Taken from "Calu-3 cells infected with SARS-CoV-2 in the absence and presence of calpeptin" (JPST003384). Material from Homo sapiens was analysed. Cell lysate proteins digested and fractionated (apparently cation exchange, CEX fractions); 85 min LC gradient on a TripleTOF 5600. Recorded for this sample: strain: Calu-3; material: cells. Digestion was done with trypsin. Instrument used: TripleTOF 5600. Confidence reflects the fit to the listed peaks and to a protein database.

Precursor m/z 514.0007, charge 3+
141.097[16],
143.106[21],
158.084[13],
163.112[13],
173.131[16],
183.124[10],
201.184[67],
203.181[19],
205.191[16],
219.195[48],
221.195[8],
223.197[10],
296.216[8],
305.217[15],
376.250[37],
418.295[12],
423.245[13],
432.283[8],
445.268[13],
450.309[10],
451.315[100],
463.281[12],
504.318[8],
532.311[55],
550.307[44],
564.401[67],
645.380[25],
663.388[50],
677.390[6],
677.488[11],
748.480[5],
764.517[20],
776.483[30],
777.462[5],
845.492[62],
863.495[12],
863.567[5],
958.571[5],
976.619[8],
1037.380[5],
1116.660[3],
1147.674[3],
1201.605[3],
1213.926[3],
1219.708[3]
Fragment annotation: b1 at 376.250, b2-18 at 445.268, y1 at 451.315, b2 at 463.281, b3-18 at 532.311, b3 at 550.307, y2 at 564.401, b4-18 at 645.380, b4 at 663.388, y3 at 677.488, y4 at 764.517, b5 at 776.483, b6-18 at 845.492, b7-18 at 958.571
Likeliest peptide: [iTRAQ8plex]-ASSLISLLK[iTRAQ8plex]
Estimated confidence: 99%
Precursor error: -3.5 ppm
Intensity explained: 58%
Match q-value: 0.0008
Precursor neutral mass: 1538.980 Da
Order not fixed by the main ion series: none